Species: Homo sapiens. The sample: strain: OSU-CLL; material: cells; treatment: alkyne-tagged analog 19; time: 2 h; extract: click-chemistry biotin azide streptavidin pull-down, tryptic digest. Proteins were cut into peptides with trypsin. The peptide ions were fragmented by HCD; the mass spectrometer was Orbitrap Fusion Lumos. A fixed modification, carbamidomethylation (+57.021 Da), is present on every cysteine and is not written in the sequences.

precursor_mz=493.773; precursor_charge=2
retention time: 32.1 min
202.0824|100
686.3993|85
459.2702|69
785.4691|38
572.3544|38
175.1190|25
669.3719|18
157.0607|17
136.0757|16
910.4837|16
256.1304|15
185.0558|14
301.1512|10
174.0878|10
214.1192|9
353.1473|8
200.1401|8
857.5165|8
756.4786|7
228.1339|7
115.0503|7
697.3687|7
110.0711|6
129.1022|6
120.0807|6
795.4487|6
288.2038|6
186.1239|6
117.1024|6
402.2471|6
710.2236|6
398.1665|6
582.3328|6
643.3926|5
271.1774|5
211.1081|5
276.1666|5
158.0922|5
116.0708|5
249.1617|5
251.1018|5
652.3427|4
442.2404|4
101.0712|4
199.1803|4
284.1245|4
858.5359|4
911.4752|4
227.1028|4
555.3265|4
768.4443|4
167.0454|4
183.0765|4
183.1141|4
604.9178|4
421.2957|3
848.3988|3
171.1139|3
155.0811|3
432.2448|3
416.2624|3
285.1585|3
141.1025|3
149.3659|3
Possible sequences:
#1 SNVNIGNLR - 0.99
Formula: C40H71N15O14 | Theoretical neutral mass: 985.5305 Da | Share of listed intensity explained: 68% | Backbone bonds with an ion: 7 of 8 | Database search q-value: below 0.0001 | Protein: Phosphatidylinositide phosphatase SAC2 (INPP5F, Q9Y2H2) | Position in protein: 793-801 | Species: Homo sapiens
Ion assignments: 202.08 b2+, 686.40 y6+, 459.27 y4+, 785.47 y7+, 572.35 y5+, 175.12 y1+, 669.37 y6-NH3+, 185.06 b2-NH3+, 301.15 b3+, 174.09 a2+, 214.12 NV internal, 200.14 NI-CO internal, 228.13 NI internal, 288.20 y2+, 186.12 NV-CO internal, 402.25 y3+, 398.17 b4-NH3+, 271.18 y2-NH3+, 158.09 y1-NH3+, 442.24 y4-NH3+, 284.12 b3-NH3+, 555.33 y5-NH3+, 768.44 y7-NH3+, 171.11 IG internal, 285.16 NIG internal